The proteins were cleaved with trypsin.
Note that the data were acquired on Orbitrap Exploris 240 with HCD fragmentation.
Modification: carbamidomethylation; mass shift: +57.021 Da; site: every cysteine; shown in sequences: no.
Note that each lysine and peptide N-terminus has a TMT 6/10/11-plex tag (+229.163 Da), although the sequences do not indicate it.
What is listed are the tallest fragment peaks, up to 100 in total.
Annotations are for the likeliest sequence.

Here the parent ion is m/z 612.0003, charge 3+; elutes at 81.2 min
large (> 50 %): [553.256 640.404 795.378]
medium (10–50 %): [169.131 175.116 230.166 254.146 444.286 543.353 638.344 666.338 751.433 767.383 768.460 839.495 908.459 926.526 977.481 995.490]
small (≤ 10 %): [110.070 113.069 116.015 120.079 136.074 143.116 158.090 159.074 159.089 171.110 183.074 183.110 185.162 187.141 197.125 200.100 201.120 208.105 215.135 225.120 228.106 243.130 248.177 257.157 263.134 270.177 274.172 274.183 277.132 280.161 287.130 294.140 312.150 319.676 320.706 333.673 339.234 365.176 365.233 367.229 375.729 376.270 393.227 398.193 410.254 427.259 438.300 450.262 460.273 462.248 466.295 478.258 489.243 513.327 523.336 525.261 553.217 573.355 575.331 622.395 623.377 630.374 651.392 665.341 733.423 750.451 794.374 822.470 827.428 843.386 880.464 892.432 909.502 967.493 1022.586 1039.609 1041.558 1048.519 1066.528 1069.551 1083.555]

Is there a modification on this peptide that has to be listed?
No, nothing to report.

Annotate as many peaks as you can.
ion	m/z
y(1)+ +R	175.116
y(2)+ +V	274.183
y(4)+ +GL	444.286
y(5)+ +V	543.353
y(6)+ +P	640.404
y(6)++	320.706
y(7)+ +Q	768.460
y(8)+ +A	839.495
y(9)+ +S	926.526
y(10)+ +L	1039.609
b(1)+ +Y	393.227
b(2)+ +C	553.256
b(3)+ +I	666.338
b(4)+ +E	795.378
b(5)+ +L	908.459
b(6)+ +S	995.490
b(7)+ +A	1066.528
y(1)-NH3+	158.090
y(2)-NH3+	257.157
y(4)-NH3+	427.259
y(6)-NH3+	623.377
y(7)-NH3+	751.433
y(8)-NH3+	822.470
y(9)-NH3+	909.502
y(10)-NH3+	1022.586
b(6)-H2O+	977.481
b(7)-H2O+	1048.519
a(1)+	365.233
a(2)+	525.261
a(3)+	638.344
a(4)+	767.383
a(5)+	880.464
a(6)+	967.493
internal GL-CO	143.116
internal SA	159.074
internal PV-CO	169.131
internal GL	171.110
internal LS-H2O	183.110
internal PV	197.125
internal AQ	200.100
internal LS	201.120
internal IE-CO	215.135
internal IE-H2O	225.120
internal IE	243.130
internal PVG	254.146
internal VGL	270.177
internal SAQ	287.130
internal PVGL	367.229
internal PVGLV	466.295
imm Y	136.074
intact tag	230.166

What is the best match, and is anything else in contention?
1. YCIELSAQPVGLVR 99%